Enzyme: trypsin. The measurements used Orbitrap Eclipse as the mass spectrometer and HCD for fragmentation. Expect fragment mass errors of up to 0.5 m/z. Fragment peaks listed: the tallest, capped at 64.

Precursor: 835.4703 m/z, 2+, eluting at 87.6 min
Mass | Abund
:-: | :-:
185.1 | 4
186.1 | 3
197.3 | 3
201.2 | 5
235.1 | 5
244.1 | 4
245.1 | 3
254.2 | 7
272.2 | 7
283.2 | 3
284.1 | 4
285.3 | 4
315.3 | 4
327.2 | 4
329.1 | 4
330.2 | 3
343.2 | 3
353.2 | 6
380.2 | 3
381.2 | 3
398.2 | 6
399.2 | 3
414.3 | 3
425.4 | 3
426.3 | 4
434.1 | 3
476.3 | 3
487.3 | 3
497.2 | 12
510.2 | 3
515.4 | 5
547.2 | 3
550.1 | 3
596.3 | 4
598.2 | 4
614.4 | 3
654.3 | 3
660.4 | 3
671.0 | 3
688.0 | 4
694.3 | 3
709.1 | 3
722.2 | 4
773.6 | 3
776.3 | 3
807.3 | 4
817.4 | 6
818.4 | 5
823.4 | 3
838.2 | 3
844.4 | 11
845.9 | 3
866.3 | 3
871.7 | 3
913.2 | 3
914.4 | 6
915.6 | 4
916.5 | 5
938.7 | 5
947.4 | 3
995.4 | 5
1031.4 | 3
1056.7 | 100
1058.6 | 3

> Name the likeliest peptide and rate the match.
AVTVSGVPDAIILC[Carbamidomethyl]VR
Confidence in the match: 0.99
Runners-up: none

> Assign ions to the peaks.
a3 (244.1); b3-H2O (254.2); b3 (272.2); a4 (343.2); b4-H2O (353.2); a6 (487.3); b6-H2O (497.2); b6 (515.4); y4 (547.2); b7 (614.4); y5 (660.4); y6 (773.6); y7 (844.4); y9 (1056.7)

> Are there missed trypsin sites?
Count: 0.